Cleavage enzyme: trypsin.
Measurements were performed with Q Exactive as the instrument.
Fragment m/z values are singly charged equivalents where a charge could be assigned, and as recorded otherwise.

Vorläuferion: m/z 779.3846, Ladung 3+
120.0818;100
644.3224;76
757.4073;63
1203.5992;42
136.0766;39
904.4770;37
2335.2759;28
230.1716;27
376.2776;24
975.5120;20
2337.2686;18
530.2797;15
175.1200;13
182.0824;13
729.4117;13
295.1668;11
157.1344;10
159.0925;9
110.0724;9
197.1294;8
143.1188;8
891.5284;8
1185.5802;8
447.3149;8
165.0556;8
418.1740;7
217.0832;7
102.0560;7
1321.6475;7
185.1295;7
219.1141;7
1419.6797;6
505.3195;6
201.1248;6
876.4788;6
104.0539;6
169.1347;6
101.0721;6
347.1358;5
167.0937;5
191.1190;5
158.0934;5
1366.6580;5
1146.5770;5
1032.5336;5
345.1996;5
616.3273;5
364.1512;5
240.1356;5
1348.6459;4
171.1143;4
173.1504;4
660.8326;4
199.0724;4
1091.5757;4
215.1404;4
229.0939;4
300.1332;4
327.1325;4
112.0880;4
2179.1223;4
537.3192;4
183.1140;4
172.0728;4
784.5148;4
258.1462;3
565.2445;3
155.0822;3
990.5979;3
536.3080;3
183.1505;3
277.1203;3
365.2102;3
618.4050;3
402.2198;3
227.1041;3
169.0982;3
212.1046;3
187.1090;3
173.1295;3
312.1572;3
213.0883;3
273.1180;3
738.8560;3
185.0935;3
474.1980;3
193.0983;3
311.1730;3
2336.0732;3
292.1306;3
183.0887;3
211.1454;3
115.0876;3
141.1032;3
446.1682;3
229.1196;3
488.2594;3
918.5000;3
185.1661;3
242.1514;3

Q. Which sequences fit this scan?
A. [TMT6plex]-DGQNLFAGNGYAGLSEFALY
Confidence in the match: 0.99
Other candidates: none found

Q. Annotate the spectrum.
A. immonium F 120.0818, b4 644.3224, b5 757.4073, b10 1203.5992, immonium Y 136.0766, b6 904.4770, whole tag 230.1716, b7 975.5120, b3 530.2797, y1 182.0824, a5 729.4117, y2 295.1668, int AL-CO 157.1344, int GL-CO 143.1188, b10-H2O 1185.5802, int SE 217.0832, immonium E 102.0560, int AL 185.1295, int FA 219.1141, b12-H2O 1419.6797, int LS 201.1248, a6 876.4788, immonium Q 101.0721, int FA-CO 191.1190, b11 1366.6580, b9 1146.5770, b8 1032.5336, b1 345.1996, a4 616.3273, int SEF 364.1512, int GLS-H2O 240.1356, b11-H2O 1348.6459, int GL 171.1143, int SE-H2O 199.0724, int GNG 229.0939, int GQN 300.1332, int LS-H2O 183.1140, int GN 172.0728, int GLS 258.1462, int EF 277.1203, b2 402.2198, int LS-CO 173.1295, int GYA 292.1306, int AGL 242.1514

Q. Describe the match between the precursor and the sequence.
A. The error is -0.2 ppm, given a calculated m/z of 779.3847.

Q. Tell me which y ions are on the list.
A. y1 and y2.